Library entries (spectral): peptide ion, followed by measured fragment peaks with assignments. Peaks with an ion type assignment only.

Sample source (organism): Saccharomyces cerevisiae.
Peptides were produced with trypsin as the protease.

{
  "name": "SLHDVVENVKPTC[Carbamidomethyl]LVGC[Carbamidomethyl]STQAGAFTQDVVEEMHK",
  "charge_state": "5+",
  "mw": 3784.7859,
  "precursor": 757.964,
  "masses": [218.058,230.113,284.171,338.182,359.139,415.211,453.210,472.223,487.233,544.257,552.278,608.287,651.345,655.286,673.301,740.368,745.850,746.358,772.365,780.392,781.378,796.910,797.412,836.401,836.891,871.431,894.428,968.444,986.461,993.500,1047.972,1048.469,1097.491,1114.518,1121.592,1215.567,1362.632,1490.692,1561.739,1562.731],
  "heights": [12,18,26,20,18,12,37,19,12,20,43,15,48,12,44,50,18,29,74,36,32,44,51,12,19,22,35,11,60,100,12,18,20,27,11,57,33,26,14,17],
  "assignment": ["GC[Carbamidomethyl] internal","TQ internal","y2","b3","PTC[Carbamidomethyl] internal","y3","b4","PTC[Carbamidomethyl]L internal","KPTC[Carbamidomethyl] internal","y4","b5","y10^2","b6","y5-H2O","y5","b13^2","y13^2","y13^2 iso1","y6","b7","y14^2","b14^2","b14^2 iso1","y15-H2O^2","y15-NH3^2","y7","b8","y8-H2O","y8","b9","y19^2","y19^2 iso1","y20^2","y9","b10","y10","y11","y13","y14","y14 iso1"]
}
Probability: 99%

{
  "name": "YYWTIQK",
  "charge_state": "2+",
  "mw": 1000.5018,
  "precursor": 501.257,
  "masses": [101.071,129.102,130.086,136.075,147.113,159.091,187.144,197.128,215.139,242.150,257.161,258.145,270.123,275.171,288.135,299.139,322.154,327.133,343.198,350.150,388.256,433.186,451.196,489.303,529.277,657.375,675.382,838.445],
  "heights": [4,8,4,100,8,11,3,3,6,5,10,14,5,13,7,52,2,4,3,3,11,3,3,15,2,3,40,12],
  "assignment": ["Q immonium","y1-H2O","y1-NH3","Y immonium","y1","W immonium","TI-CO internal","TI-H2O internal","TI internal","IQ internal","y2-H2O","y2-NH3","WT-H2O internal","y2","WT internal","a2","YW-CO internal","b2","TIQ internal","YW internal","y3","YWT-H2O internal","YWT internal","y4","WTIQ internal","y5-H2O","y5","y6"]
}
Probability: 99%

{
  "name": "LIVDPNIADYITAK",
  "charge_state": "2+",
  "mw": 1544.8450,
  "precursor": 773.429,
  "masses": [136.076,199.180,200.139,201.123,212.103,227.175,319.199,325.186,328.186,553.300,595.345,781.408,894.486,1008.546,1105.588,1220.616,1319.678],
  "heights": [5,100,6,10,19,61,10,9,8,18,20,35,11,9,69,26,22],
  "assignment": ["Y immonium","a2","y2-H2O","y2-NH3","PN internal","b2","y3","PNI internal","IVD internal","y10^2","y5","y7","y8","y9","y10","y11","y12"]
}
Probability: 99%

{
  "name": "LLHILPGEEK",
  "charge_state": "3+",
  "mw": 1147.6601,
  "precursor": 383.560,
  "masses": [110.071,127.086,129.102,130.086,147.112,155.081,159.076,187.070,223.155,251.150,258.144,276.155,280.138,284.124,316.115,346.223,364.234,387.189,413.167,449.322,462.220,477.318,541.263,559.273,590.397,672.355],
  "heights": [41,4,30,14,18,14,5,8,16,30,19,18,15,20,6,18,100,6,21,12,31,14,5,44,4,4],
  "assignment": ["H immonium","PG-CO internal","y1-H2O","y1-NH3","y1","PG internal","GE-CO internal","GE internal","LH-CO internal","LH internal","y2-H2O","y2","y5^2","PGE internal","GEE internal","b3-H2O","b3","y3-H2O","PGEE internal","a4","y4","b4","y5-H2O","y5","b5","y6"]
}
Probability: 98%

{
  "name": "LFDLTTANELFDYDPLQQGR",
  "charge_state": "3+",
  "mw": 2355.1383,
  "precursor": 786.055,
  "masses": [215.137,232.141,233.165,261.158,263.103,349.702,360.201,376.188,488.261,601.342,698.394,813.420,1005.477,1091.511,1238.574],
  "heights": [7,8,12,6,6,11,12,13,12,6,100,17,6,18,15],
  "assignment": ["LT internal","y2","a2","b2","FD internal","y6^2","y3","b3","y4","y5","y6","y7","b9","y9","y10"]
}
Probability: 99%